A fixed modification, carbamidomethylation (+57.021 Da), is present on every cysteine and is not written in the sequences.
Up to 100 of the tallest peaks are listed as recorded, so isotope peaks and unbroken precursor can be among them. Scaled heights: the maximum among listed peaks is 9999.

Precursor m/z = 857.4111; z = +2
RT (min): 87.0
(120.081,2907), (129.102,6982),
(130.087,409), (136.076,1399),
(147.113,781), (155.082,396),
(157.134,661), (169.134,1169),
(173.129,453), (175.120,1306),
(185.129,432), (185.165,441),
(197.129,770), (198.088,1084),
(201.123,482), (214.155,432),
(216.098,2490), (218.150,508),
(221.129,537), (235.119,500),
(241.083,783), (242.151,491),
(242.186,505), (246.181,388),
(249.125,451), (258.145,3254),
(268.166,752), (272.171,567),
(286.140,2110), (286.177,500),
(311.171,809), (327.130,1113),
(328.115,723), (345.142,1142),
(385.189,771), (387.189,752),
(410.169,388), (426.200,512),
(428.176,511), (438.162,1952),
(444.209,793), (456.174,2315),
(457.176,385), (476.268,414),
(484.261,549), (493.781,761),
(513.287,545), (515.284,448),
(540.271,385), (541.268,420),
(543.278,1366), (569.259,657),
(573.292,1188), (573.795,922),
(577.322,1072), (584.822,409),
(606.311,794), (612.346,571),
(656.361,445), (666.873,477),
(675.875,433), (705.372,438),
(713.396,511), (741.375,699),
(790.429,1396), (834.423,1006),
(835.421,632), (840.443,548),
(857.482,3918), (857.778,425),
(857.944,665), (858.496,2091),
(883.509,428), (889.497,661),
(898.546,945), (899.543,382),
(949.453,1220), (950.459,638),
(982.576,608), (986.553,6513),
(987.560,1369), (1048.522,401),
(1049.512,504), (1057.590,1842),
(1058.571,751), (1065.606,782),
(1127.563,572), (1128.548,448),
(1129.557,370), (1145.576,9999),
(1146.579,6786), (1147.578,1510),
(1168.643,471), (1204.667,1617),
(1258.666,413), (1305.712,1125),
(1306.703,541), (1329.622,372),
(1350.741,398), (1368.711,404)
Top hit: (-18.01)-EESQIPVDEVFFHR [leaning, 70%]
Measured neutral mass: 1712.808 Da
Identified fragments: 175.120 (y1) | 606.311 (y4) | 834.423 (y6) | 949.453 (y7) | 1048.522 (y8) | 1145.576 (y9) | 573.292 (y9²⁺) | 1258.666 (y10) | 241.083 (b2) | 328.115 (b3) | 456.174 (b4) | 569.259 (b5) | 1127.563 (y9-H2O) | 1128.548 (y9-NH3) | 1368.711 (y11-H2O) | 438.162 (b4-H2O) | 428.176 (a4) | 327.130 (internal-ESQ-H2O) | 345.142 (internal-ESQ) | 540.271 (internal-PVDEV) | 120.081 (imm. F) | 457.176 (b4 isotope) | 573.795 (y9²⁺ isotope) | 835.421 (y6 isotope) | 950.459 (y7 isotope) | 1129.557 (y9-NH3 isotope) | 1146.579 (y9 isotope) | 1147.578 (y9 2nd isotope)

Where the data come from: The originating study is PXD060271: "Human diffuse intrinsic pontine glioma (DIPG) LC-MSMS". In terms of species, the sample is from Homo sapiens. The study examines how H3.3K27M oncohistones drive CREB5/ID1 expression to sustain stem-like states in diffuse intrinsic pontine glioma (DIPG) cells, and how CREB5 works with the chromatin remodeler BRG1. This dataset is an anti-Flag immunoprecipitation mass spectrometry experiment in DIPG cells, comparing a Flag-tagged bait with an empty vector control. Recorded for this sample: material: cells; extract: anti-Flag immunoprecipitation. Proteins were cut into peptides with trypsin. Note that the data were acquired on Q Exactive HF with HCD fragmentation.